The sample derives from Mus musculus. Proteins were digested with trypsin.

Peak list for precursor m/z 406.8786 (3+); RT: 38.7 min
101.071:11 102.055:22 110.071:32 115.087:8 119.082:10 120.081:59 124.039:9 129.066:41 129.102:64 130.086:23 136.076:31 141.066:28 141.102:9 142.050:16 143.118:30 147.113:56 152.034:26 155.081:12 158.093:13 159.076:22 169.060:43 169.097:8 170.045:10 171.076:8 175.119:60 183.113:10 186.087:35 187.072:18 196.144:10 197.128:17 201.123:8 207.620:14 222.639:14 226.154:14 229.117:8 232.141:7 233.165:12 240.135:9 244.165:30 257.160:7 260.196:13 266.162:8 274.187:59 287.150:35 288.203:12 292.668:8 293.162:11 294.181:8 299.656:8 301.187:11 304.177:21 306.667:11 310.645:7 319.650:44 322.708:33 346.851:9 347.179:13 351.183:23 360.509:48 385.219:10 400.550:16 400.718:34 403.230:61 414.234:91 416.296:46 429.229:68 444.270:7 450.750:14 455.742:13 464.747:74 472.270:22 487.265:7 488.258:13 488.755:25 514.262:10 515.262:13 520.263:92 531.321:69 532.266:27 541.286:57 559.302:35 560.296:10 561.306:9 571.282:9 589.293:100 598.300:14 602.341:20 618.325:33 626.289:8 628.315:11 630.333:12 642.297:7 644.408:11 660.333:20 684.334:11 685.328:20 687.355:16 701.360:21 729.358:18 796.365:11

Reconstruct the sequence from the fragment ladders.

The precursor sits at m/z 406.8786 with charge 3+, so the neutral mass is 1217.614 Da.

y ladder as read from the C-terminus, with water plus a proton (19.018) as the base:
y1 175.119: +156.101 = R
y2 274.187: +99.068 = V
y3 403.230: +129.043 = E
y4 532.266: +129.036 = E
y5 589.293: +57.027 = G
y6 660.333: +71.040 = A
From the final y ion to the full peptide (MH+): 558.29 = a gap (residues unknown)

b series, N-terminal end first, starting from the mass of a proton (1.007):
b2 304.177: +303.170 = tentatively F + R, order unknown
b4 472.270: +168.093 = tentatively A + P, order unknown
b5 559.302: +87.032 = S
b6 630.333: +71.031 = A
b7 687.355: +57.022 = G

Partial sequence: [303.170][168.093]SAGEEVR.

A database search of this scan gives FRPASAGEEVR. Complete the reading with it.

FR weighs 303.170, for the gap of 303.170.
PA weighs 168.090, for the gap of 168.093.
Calculated mass 1217.615 Da; observed 1217.614 Da.

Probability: 0.99
Fragment matches:
  175.12 y1
  274.19 y2
  403.23 y3
  532.27 y4
  589.29 y5
  660.33 y6
  304.18 b2
  472.27 b4
  559.30 b5
  630.33 b6
  687.36 b7
  158.09 y1-NH3
  257.16 y2-NH3
  385.22 y3-H2O
  514.26 y4-H2O
  571.28 y5-H2O
  729.36 y7-H2O
  287.15 b2-NH3
  541.29 b5-H2O
  306.67 b6-H2O^2
  444.27 a4
  602.34 a6
  102.06 Imm-E
  120.08 Imm-F